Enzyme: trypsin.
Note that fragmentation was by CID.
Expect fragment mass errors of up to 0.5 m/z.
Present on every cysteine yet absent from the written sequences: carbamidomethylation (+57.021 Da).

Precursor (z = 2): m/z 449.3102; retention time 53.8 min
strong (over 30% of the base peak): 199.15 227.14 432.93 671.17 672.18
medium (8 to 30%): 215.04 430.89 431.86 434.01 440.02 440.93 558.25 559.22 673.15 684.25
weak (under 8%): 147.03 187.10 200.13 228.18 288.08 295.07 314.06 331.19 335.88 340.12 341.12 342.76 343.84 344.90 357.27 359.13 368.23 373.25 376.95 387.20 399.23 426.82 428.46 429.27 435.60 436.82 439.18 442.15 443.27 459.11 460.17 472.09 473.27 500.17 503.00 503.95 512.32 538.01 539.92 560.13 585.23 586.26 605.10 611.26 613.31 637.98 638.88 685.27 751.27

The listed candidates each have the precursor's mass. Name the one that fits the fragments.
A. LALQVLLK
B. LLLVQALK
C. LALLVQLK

B

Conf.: high
Peaks accounted for:
y6: 671.17
b2: 227.14
y6 isotope: 672.18
a2: 199.15
y5: 558.25
prec-H2O(2+): 440.02
y5 isotope: 559.22
b4: 439.18
b3: 340.12
y4: 459.11
y3-NH3: 314.06
y1: 147.03
y3: 331.19